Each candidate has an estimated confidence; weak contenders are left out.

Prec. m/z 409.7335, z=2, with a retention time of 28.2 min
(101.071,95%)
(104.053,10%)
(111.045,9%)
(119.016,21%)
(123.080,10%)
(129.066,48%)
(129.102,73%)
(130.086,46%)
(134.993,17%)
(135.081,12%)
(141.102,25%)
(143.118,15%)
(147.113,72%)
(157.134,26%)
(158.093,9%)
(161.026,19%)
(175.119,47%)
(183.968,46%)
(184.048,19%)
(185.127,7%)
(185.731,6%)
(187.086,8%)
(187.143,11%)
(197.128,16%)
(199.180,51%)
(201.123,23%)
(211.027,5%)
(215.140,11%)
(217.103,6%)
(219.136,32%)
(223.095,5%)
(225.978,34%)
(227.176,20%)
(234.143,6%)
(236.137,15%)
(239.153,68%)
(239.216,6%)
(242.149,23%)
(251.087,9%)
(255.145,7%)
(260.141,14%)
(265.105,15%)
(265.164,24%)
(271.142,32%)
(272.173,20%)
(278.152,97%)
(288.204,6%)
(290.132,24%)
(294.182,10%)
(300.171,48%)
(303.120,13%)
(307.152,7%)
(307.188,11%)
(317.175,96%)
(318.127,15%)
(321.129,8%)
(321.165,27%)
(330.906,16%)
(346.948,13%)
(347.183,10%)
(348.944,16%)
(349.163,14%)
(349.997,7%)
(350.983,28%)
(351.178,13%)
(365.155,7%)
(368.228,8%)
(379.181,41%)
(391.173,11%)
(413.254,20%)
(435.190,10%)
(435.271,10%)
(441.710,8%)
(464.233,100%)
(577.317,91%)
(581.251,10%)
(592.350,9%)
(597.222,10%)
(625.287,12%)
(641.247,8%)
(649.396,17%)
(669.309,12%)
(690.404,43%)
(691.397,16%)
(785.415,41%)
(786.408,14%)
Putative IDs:
  GALLWMK 0.98
Mods: none
Formula: C39H63N9O8S
Theoretical neutral mass: 817.4520 Da
Error: +0.5 ppm
Order not shown by the fragments: G1-A2
Ion assignments:
101.071 → a2
104.053 → imm M
129.066 → b2
129.102 → y1-H2O
130.086 → y1-NH3
147.113 → y1
242.149 → b3
260.141 → y2-H2O
278.152 → y2
413.254 → internal LLW
464.233 → y3
577.317 → y4
690.404 → y5

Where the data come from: In terms of species, the sample is from Mus musculus. The digesting enzyme was trypsin. Instrument: Q Exactive HF.